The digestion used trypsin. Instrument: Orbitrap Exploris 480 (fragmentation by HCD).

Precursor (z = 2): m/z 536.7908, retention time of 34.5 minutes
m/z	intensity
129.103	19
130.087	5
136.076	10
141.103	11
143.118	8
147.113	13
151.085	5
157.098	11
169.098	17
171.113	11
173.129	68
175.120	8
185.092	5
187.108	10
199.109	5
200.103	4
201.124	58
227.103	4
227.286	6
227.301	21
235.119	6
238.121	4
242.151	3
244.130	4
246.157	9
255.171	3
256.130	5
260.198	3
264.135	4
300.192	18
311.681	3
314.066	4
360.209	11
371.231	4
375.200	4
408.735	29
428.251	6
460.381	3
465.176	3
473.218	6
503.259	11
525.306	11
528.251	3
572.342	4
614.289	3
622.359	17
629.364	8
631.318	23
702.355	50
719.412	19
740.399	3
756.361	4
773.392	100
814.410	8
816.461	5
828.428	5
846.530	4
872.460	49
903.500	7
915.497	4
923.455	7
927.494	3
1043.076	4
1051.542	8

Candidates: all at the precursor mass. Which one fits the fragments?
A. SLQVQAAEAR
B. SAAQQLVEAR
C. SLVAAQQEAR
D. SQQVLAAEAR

The answer is SLVAAQQEAR, option C.

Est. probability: 0.99
Identified fragments: 143.118 -> int VA-CO, 171.113 -> int VA, 173.129 -> a2, 175.120 -> y1, 200.103 -> int AQ, 201.124 -> b2, 242.151 -> int VAA, 246.157 -> y2, 300.192 -> b3, 371.231 -> b4, 375.200 -> y3, 503.259 -> y4, 614.289 -> y5-NH3, 631.318 -> y5, 702.355 -> y6, 756.361 -> y7-NH3, 773.392 -> y7, 872.460 -> y8